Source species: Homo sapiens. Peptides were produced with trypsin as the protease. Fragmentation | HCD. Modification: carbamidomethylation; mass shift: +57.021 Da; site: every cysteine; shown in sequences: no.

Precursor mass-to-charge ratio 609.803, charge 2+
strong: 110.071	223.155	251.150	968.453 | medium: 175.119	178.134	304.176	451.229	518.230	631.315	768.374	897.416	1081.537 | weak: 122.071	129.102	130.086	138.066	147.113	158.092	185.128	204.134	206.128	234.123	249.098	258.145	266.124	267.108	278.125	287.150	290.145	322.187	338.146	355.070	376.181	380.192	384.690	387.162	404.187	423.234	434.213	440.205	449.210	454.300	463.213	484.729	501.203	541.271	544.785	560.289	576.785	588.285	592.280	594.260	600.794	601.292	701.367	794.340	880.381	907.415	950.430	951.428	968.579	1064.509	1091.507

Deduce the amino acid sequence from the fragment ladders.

Precursor m/z 609.803, charge 2+, neutral mass 1217.591 Da.

Here is the y series, read from the C-terminus and starting from water plus a proton (19.018):
y1 175.119: +156.101 = R
y2 290.145: +115.026 = D
y3 404.187: +114.042 = N
y4 518.230: +114.043 = N
y5 631.315: +113.085 = L/I
y6 768.374: +137.059 = H
y7 897.416: +129.042 = possibly E
y8 968.453: +71.037 = A
y9 1081.537: +113.084 = L/I
Subtracting the last y ion from MH+: 137.06 = H

b-ion series, N-terminus onward, starting at 1.007 (a proton):
b2 251.150: +250.143 = a gap that fits H + L/I (order open)
b3 322.187: +71.037 = A
b4 451.229: +129.042 = possibly E
b5 588.285: +137.056 = H
b6 701.367: +113.082 = L/I

Result: HLA{129.042}HLNNDR, incomplete where a mass is shown. I and L are not distinguished.

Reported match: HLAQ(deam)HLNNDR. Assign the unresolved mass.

129.042 Da is Q(deam), whose residues add up to 129.043.
Total: 1217.590 Da calculated, 1217.591 Da from the precursor.

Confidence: almost certain
Peak identities: imm H = 110.07 | y1-NH3 = 158.09 | y1 = 175.12 | internal-LA = 185.13 | a2 = 223.16 | b2 = 251.15 | internal-Q(deam)H = 267.11 | y2 = 290.15 | b3-H2O = 304.18 | b3 = 322.19 | internal-AQ(deam)H = 338.15 | y6-NH3^2 = 376.18 | internal-Q(deam)HL = 380.19 | y6^2 = 384.69 | y3-NH3 = 387.16 | y3 = 404.19 | a4 = 423.23 | y7-H2O^2 = 440.21 | y7^2 = 449.21 | b4 = 451.23 | y8^2 = 484.73 | y4-NH3 = 501.20 | y4 = 518.23 | y9^2 = 541.27 | a5 = 560.29 | b5 = 588.29 | parent-H2O^2 = 600.79 | parent-NH3^2 = 601.29 | y5 = 631.32 | b6 = 701.37 | y6 = 768.37 | y7-NH3 = 880.38 | y7 = 897.42 | y8-NH3 = 951.43 | y8 = 968.45 | y9-NH3 = 1064.51 | y9 = 1081.54